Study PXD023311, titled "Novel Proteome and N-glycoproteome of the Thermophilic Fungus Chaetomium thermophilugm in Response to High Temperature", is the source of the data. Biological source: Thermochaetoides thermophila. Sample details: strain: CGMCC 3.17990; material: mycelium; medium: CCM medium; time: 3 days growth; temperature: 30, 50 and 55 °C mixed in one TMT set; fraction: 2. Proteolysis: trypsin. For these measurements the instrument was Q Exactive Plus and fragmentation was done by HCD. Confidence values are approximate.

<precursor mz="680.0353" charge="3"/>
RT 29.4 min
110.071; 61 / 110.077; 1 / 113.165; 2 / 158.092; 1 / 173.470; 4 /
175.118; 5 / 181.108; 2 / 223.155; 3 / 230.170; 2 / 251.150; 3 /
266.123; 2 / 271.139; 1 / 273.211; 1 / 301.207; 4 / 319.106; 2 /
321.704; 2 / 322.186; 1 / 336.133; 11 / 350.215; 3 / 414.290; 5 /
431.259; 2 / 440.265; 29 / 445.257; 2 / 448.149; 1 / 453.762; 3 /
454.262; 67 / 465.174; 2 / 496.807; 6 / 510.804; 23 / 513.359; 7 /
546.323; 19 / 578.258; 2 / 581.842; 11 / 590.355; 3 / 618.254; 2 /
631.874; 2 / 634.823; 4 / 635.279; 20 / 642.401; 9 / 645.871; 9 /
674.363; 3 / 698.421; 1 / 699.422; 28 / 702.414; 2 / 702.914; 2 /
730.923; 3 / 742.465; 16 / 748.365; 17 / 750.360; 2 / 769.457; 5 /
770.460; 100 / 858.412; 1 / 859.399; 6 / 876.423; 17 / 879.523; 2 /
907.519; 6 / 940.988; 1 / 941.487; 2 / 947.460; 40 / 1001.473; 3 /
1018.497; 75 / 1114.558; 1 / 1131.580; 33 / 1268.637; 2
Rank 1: unknown
Precursor neutral mass: 2037.084 Da